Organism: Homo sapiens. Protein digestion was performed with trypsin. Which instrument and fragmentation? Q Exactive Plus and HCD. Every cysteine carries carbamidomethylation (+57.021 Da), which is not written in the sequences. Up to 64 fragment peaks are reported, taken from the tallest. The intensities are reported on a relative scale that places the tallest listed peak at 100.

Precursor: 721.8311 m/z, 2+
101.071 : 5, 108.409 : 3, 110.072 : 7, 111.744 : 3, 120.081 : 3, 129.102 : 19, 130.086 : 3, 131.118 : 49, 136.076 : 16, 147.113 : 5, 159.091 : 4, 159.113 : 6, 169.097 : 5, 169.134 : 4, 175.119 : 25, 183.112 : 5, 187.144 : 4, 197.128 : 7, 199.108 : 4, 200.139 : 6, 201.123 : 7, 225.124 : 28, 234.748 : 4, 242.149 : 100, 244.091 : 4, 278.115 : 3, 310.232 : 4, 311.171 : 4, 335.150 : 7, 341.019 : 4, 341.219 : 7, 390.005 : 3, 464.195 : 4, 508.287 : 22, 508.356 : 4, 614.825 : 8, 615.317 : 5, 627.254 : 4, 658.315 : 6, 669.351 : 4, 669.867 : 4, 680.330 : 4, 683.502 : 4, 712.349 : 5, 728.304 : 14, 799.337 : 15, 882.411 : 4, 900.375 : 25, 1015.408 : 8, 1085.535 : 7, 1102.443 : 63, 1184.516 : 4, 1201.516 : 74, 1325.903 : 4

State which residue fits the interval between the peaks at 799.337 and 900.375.
Delta = 101.038; match: threonine (T) (residue mass 101.048).

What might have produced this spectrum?
LQVSDTATYECR (very strong, 99%)

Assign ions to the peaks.
101.071	imm(Q)
136.076	imm(Y)
175.119	y1
225.124	b2-NH3
242.149	b2
335.150	y2
341.219	b3
464.195	y3
627.254	y4
728.304	y5
799.337	y6
900.375	y7
1015.408	y8
1102.443	y9
1201.516	y10